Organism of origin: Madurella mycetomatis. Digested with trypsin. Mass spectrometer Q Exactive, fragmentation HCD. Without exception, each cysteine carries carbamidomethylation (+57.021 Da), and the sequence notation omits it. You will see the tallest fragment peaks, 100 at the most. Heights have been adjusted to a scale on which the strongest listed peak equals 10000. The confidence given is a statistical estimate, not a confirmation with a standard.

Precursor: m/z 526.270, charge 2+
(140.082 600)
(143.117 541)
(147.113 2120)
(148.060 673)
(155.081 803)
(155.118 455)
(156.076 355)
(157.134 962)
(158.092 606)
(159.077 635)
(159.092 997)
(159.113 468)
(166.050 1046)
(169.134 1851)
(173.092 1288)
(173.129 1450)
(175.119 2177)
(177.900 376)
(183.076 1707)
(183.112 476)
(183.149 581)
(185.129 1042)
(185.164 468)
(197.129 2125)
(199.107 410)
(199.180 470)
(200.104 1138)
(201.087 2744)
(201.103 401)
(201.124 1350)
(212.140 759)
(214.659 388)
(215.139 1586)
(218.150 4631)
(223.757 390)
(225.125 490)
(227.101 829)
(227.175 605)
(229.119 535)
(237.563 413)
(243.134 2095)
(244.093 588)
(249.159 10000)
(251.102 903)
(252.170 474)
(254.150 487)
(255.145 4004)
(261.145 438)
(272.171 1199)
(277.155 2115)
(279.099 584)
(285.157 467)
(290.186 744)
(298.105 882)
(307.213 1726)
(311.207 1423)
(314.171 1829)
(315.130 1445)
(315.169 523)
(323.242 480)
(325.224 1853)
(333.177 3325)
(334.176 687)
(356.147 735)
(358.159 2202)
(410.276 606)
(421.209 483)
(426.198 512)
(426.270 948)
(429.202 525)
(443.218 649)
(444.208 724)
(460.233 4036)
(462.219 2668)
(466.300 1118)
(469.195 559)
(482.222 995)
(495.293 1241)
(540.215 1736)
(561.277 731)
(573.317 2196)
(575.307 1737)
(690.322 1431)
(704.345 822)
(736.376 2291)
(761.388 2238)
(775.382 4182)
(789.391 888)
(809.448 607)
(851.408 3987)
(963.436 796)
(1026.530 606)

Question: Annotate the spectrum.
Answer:
147.11: y1
218.15: y2
333.18: y3
462.22: y4
575.31: y5
704.35: y6
775.38: y7
277.16: b2
201.12: y2-NH3
315.17: y3-H2O
444.21: y4-H2O
249.16: a2
314.17: internal LAE
358.16: internal LED

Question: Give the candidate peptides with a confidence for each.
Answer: YLAELEDAK (prob. 99%)

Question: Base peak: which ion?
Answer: m/z 249.159 is identified as a2, representing the first 2 residues (YL), charge 1+, minus CO.

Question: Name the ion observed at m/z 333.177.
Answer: At m/z 333.177: y3, corresponding to the last 3 residues (DAK), charge 1+.

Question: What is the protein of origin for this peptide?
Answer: thioredoxin-disulfide reductase (NADPH) (MMYC01_205012, A0A175W129), residues 685 to 693.